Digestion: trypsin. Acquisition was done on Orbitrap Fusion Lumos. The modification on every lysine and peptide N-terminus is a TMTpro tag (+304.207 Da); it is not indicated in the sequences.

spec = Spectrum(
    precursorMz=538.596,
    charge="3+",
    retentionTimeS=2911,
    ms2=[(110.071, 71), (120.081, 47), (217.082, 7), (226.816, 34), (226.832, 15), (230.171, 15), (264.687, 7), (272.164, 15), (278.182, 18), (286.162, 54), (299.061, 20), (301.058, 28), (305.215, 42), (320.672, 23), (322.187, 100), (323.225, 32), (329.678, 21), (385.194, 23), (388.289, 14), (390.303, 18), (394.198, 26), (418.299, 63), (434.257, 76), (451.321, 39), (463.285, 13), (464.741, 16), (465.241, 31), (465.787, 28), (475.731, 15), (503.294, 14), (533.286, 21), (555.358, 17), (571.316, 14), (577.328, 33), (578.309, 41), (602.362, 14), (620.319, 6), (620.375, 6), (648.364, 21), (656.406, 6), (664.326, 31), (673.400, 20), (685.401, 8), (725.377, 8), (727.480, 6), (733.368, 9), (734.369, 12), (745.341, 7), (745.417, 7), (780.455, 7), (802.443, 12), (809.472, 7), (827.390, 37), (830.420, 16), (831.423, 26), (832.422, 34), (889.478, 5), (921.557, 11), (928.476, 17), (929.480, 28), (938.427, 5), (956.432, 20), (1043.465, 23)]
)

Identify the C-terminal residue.
R (arginine).

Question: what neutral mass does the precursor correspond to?
1612.766 Da, found by subtracting 1.00728 from the m/z and multiplying the difference by 3.

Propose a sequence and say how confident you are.
EHSEYMMNIR
How sure: 0.99

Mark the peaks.
mz,ion
110.071,Imm-H
286.162,b2^2+
305.215,whole tag
320.672,b3-H2O^2+
329.678,b3^2+
385.194,b4-H2O^2+
394.198,b4^2+
434.257,b1
475.731,b5^2+
533.286,y4
571.316,b2
664.326,y5
827.390,y6
938.427,y7-H2O
956.432,y7
1043.465,y8